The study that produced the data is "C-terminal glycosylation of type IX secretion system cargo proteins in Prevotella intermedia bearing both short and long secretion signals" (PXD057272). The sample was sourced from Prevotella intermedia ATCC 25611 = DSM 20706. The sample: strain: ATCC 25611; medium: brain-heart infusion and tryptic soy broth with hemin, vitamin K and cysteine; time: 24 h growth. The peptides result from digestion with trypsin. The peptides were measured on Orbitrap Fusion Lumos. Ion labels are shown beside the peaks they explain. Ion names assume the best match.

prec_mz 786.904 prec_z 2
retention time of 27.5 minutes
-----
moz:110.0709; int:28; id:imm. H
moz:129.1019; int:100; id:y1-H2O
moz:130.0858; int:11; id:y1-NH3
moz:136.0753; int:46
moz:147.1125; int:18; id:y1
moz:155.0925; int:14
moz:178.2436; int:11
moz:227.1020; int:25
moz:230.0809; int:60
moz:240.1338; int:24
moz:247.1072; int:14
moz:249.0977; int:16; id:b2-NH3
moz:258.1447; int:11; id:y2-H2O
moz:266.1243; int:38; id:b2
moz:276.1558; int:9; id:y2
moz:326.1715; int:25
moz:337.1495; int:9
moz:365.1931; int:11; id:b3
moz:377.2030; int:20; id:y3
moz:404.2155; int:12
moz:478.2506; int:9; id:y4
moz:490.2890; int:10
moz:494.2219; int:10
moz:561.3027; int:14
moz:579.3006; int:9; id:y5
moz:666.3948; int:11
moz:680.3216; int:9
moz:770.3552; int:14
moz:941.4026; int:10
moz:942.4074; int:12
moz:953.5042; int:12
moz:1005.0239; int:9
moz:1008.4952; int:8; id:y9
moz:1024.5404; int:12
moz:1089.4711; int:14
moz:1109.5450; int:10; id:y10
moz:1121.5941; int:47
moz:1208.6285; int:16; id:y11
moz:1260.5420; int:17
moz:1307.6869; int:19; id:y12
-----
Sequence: HQVVTGVC[Carbamidomethyl]LTTTEK, firm, 99%
Formula: C66H113N19O23S; Calculated monoisotopic mass: 1571.7977 Da; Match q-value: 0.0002; Protein: dTTP/UTP pyrophosphatase (maf, A0A2M8TJF2); Taxon: Prevotella intermedia; Neutral mass: 1571.793 Da; Order taken from the database: H1-Q2, G6-L9